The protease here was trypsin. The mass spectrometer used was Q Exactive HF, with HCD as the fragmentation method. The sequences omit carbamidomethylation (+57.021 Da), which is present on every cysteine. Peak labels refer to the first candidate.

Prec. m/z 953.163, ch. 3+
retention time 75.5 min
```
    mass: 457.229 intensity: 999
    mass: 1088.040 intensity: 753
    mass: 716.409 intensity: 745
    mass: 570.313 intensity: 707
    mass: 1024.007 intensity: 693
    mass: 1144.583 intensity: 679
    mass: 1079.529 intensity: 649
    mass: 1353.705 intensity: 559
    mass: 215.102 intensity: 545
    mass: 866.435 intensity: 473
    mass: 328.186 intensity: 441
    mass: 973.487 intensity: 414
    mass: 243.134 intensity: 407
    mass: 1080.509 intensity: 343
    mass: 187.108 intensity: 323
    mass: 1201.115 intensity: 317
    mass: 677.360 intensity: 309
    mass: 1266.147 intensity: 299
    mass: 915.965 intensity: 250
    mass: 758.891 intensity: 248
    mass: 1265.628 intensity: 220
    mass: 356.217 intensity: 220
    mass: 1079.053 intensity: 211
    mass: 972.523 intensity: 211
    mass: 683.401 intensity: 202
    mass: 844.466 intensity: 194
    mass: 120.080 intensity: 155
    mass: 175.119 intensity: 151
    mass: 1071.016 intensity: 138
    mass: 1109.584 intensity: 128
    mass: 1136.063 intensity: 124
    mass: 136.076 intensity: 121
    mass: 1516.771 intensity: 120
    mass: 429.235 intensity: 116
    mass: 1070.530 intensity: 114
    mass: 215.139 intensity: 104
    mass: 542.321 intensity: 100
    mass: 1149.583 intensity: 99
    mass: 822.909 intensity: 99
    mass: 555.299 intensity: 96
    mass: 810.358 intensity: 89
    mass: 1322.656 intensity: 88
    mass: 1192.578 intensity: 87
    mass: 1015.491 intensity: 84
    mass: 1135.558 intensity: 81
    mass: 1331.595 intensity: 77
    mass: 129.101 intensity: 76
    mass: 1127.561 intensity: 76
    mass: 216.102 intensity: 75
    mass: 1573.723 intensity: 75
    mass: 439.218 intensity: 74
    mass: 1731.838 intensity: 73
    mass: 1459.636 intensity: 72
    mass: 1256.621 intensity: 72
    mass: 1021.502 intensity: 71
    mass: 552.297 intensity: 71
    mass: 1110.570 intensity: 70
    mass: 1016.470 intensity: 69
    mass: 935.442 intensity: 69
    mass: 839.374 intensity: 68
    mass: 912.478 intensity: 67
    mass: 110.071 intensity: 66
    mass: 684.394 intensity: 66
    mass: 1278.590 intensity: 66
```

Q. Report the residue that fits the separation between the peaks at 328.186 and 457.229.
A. Observed 129.043, residue mass 129.043, matched to glutamate (E).

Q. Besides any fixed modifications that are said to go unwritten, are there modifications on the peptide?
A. No modifications to list.

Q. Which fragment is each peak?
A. 110.071: immonium H | 120.080: immonium F | 136.076: immonium Y | 175.119: y1 | 187.108: a2 | 215.102: b2 | 215.139: internal IE-CO | 243.134: internal IE | 328.186: b3 | 356.217: internal IEL | 429.235: a4 | 439.218: b4-H2O | 457.229: b4 | 542.321: a5 | 552.297: b5-H2O | 555.299: y9^2 | 570.313: b5 | 677.360: y11^2 | 683.401: b6 | 716.409: y6 | 758.891: y12^2 | 822.909: y13^2 | 844.466: y7 | 866.435: y14^2 | 915.965: y15^2 | 972.523: y8 | 973.487: y16^2 | 1015.491: y17-NH3^2 | 1024.007: y17^2 | 1079.529: y18-NH3^2 | 1088.040: y18^2 | 1109.584: y9 | 1135.558: y19-H2O^2 | 1136.063: y19-NH3^2 | 1144.583: y19^2 | 1201.115: y20^2 | 1256.621: y21-H2O^2 | 1265.628: y21^2 | 1353.705: y11 | 1516.771: y12 | 1731.838: y14

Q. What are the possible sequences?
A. DVIELIQTDVSQYPFHQQPPAYLR
Probability: 0.90
Other possibilities: none in contention

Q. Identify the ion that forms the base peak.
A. The signal at m/z 457.229 is annotated b4: the first 4 residues (DVIE), charge 1+.

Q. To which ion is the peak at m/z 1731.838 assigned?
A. Ion y14 is the peak at m/z 1731.838: the last 14 residues (SQYPFHQQPPAYLR), charge 1+.

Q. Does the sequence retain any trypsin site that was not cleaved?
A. Missed cleavages: none.